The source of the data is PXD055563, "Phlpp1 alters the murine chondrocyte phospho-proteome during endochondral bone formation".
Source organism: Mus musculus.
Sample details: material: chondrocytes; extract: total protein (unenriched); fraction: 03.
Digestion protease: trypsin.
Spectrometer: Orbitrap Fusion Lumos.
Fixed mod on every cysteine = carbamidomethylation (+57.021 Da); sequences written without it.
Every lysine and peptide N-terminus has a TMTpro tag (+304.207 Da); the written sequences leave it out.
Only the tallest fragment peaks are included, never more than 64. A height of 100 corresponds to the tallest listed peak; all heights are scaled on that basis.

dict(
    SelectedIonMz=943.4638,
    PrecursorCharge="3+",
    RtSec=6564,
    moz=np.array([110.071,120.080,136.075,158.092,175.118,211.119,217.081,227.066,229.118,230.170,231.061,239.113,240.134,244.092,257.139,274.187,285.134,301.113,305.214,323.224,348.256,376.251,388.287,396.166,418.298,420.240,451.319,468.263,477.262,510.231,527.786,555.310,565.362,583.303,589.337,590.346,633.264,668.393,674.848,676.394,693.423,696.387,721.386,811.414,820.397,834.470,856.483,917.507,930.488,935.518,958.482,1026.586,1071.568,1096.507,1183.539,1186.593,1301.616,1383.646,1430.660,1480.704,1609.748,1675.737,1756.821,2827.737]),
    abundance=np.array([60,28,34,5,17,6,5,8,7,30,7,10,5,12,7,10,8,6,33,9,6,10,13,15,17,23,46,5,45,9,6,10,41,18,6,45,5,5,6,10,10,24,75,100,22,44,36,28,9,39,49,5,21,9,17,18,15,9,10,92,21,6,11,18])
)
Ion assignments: 175.118 [y1] | 274.187 [y2] | 820.397 [y7] | 1096.507 [y9] | 1183.539 [y10] | 1383.646 [y12] | 1480.704 [y13] | 1609.748 [y14] | 1756.821 [y15] | 477.262 [b2] | 590.346 [b3] | 721.386 [b4] | 834.470 [b5] | 935.518 [b6] | 674.848 [b9²⁺] | 158.092 [y1-NH3] | 633.264 [y5-NH3] | 917.507 [b6-H2O] | 527.786 [b7-H2O²⁺] | 211.119 [TH-CO internal] | 217.081 [SE internal] | 229.118 [DI internal] | 239.113 [TH internal] | 257.139 [HF-CO internal] | 285.134 [HF internal] | 110.071 [immonium H] | 120.080 [immonium F] | 305.214 [whole tag]
Putative peptide: GDIMITHFEPSISFEGLCSEVR, 90%
Modifications: only the fixed ones
Molecular formula: C118[13C]7H195N29[15N]2O39S2
Calculated mass: 2827.3845 Da
From protein: Protein kinase C iota type (Prkci, Q62074)
Residues: 34-55
Organism: Mus musculus
Neutral mass: 2827.370 Da
Order not fixed by the main ion series: G1-D2, S11-I12, F14-E15, G16-E20
Probably co-isolated: DYLDFLDDEEDQGIYQNK (3+), giving 451.319 [y1] | 565.362 [y2] | 583.303 [b2] | 693.423 [y3] | 696.387 [b3] | 811.414 [b4] | 856.483 [y4] | 958.482 [b5] | 1026.586 [y6] | 1071.568 [b6] | 1186.593 [b7] | 1301.616 [b8] | 1430.660 [b9]